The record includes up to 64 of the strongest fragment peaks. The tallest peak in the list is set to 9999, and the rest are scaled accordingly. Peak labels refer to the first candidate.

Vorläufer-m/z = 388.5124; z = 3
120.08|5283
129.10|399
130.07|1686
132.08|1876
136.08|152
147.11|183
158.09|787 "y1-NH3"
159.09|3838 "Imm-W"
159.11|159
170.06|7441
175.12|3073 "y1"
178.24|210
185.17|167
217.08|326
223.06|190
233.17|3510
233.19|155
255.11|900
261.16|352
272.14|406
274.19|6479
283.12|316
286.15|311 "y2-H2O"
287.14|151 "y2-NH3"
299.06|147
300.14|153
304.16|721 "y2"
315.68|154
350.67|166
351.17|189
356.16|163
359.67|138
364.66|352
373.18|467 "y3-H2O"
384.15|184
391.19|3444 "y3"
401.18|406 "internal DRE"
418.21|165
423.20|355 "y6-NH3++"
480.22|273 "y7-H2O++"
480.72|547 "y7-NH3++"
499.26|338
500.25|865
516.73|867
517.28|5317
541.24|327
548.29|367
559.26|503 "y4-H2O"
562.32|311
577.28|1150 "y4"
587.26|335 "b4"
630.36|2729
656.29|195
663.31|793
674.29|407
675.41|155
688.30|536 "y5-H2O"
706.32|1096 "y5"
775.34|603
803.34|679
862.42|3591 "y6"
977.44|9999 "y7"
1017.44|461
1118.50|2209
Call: WDREWSER
Confidence: 0.99
PTMs: none; Calculated mass: 1162.5156 Da; Precursor error: -0.2 ppm; Share of listed intensity explained: 39%; Precursor neutral mass: 1162.515 Da

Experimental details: Species in the dataset: Spodoptera frugiperda and Trichoplusia ni. Sample details: strain: High Five; material: cells; extract: tryptic peptides, high pH reversed-phase prefractionated; method: MaxQuant Andromeda peak list, HCD FTMS. The sample was digested using trypsin. The software merged each recognised isotope cluster into one peak at charge 1.